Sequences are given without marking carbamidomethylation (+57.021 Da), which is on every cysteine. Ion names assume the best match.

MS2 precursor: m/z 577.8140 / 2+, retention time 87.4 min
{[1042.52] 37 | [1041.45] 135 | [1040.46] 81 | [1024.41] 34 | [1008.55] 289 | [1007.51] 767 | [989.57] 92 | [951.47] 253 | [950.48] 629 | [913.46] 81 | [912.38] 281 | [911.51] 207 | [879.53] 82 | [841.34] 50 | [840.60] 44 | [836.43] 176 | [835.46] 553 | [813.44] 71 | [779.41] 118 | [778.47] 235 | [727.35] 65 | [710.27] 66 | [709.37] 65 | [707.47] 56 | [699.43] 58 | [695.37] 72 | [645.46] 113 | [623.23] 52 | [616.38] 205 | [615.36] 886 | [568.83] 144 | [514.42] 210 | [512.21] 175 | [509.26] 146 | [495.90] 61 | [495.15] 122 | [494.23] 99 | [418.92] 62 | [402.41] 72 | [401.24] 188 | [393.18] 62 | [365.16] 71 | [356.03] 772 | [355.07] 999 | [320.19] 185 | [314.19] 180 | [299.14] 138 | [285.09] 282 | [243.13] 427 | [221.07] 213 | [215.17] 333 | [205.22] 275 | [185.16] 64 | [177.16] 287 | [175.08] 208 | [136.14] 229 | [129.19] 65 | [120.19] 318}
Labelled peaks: 175.08: y1 +R, 401.24: y3 +IL, 514.42: y4 +I, 615.36: y5 +T, 778.47: y6 +Y, 835.46: y7 +G, 950.48: y8 +D, 1007.51: y9 +G, 320.19: b3 +FGD, 299.14: y5-H2O++, 989.57: y9-H2O, 623.23: b6-H2O, 177.16: a2, 512.21: a5, 568.83: precursor-H2O++, 136.14: imm Y, 402.41: y3 13C, 616.38: y5 13C, 779.41: y6 13C, 836.43: y7 13C, 951.47: y8 13C, 1008.55: y9 13C
Best match: FGDGYTIILR (99%)
Mods: none | Calculated mass: 1153.6132 Da | Error: +0.2 ppm | Intensity explained: 50% | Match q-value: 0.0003 | Observed mass: 1153.613 Da

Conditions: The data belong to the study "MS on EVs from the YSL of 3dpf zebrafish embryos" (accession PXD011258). Derived from Danio rerio. Recorded for this sample: material: extracellular vesicles. Enzyme used for proteolysis: trypsin. The measurements used LTQ Orbitrap as the mass spectrometer and HCD for fragmentation. Fragments were measured at unit resolution, so match them within 0.5 m/z.